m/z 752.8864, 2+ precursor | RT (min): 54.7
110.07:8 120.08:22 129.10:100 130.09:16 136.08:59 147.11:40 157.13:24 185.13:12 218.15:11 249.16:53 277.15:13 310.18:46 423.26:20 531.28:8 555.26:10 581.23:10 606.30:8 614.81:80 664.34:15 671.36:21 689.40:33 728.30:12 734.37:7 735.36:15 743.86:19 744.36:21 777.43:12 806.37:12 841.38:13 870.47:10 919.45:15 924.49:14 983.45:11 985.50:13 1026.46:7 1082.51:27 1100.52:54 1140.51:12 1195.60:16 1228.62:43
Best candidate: YLKDDNYAVIYK
Confidence in the match: 99%
Chemical formula: C71H105N15O21 | Calculated monoisotopic mass: 1503.7609 Da | Precursor mass error: -1.8 ppm | Explained intensity: 67% | Cleavages seen: 9 of 11 | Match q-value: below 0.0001
Labelled peaks: y1-H2O (129.10); y1-NH3 (130.09); Imm-Y (136.08); y1 (147.11); a2 (249.16); b2 (277.15); y2 (310.18); y3 (423.26); y10-NH3++ (606.30); y10++ (614.81); y11++ (671.36); y7 (870.47); b8 (983.45); y8 (985.50); b9 (1082.51); y9 (1100.52); b10 (1195.60); y10 (1228.62)

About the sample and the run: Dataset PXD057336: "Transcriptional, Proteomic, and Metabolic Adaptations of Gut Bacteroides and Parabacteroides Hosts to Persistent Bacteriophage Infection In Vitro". Digestion was done with trypsin. Mass spectrometer Orbitrap Exploris 480, fragmentation HCD.